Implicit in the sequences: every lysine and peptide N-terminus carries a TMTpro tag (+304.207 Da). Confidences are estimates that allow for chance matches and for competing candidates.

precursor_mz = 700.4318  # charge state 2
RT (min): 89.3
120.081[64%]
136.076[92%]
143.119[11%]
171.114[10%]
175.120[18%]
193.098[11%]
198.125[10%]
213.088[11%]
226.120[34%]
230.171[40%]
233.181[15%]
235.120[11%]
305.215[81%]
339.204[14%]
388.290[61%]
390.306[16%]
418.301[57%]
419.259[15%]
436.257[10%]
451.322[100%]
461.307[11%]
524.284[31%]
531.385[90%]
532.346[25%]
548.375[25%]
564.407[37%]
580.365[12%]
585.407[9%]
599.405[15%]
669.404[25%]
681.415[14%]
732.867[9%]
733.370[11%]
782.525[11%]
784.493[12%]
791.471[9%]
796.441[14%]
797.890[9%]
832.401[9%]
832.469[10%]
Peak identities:
- 305.215: cleaved tag
- 436.257: b1
- 451.322: y1
- 791.471: b4
Peptide call: MLLEASK
Certainty: 30%
Other candidates: MILEASK (confidence 30%); ILSMAEK (confidence 5%); another sequence or form (confidence 35%)
Measured neutral mass: 1398.849 Da

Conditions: The sample derives from Mus musculus. The study examines how protein solubility in mouse cerebellum changes with age, profiling soluble and insoluble (insolubilome) tissue fractions. Samples were pooled in one 18-plex TMT set, and each run is one basic pH reverse phase fraction of that pooled mix. Experimental condition: run type: fraction series; material: cerebellum; fraction: 20. Proteolysis was carried out with trypsin. Instrument = Orbitrap Exploris 480; fragmentation = HCD.